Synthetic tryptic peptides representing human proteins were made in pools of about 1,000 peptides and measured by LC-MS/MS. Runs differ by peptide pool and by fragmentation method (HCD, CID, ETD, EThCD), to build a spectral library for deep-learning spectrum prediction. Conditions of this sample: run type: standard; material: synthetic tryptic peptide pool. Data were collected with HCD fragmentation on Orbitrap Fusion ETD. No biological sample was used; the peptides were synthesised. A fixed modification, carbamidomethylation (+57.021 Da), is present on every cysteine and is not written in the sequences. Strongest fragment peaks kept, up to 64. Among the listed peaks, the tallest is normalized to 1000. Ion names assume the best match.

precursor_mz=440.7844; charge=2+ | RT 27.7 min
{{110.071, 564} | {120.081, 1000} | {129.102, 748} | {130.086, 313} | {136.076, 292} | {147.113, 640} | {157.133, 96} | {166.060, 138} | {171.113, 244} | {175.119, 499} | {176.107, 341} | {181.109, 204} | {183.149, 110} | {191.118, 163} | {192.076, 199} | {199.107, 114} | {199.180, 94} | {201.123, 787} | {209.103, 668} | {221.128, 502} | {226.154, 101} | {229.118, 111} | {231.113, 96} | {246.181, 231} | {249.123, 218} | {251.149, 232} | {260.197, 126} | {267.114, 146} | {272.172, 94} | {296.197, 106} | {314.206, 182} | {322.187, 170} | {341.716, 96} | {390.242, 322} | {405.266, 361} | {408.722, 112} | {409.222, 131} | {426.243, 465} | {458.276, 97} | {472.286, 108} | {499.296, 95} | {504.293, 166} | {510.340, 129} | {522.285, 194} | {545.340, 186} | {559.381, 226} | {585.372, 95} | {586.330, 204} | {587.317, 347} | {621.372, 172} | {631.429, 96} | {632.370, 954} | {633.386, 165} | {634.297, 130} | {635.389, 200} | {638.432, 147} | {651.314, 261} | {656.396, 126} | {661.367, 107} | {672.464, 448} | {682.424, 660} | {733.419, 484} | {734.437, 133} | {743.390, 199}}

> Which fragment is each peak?
110.071 = immonium H, 129.102 = y(1)-H2O, 130.086 = y(1)-NH3, 147.113 = y(1), 181.109 = a(2), 209.103 = b(2), 246.181 = y(2), 296.197 = internal LSI-H2O, 314.206 = internal LSI, 322.187 = b(3), 405.266 = y(7)++, 409.222 = b(4), 504.293 = b(5)-H2O, 559.381 = y(5), 635.389 = b(6), 672.464 = y(6)

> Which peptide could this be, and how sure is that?
AHLSILVK (almost certain)

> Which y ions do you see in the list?
y1, y2, y5, y6 and y7.

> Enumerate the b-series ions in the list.
b2, b3, b4 and b6.

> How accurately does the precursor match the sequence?
The error is +0.1 ppm relative to the theoretical m/z of 440.7844.

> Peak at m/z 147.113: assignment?
The ion observed at m/z 147.113 is y(1). It represents the last residue (K), charge 1+.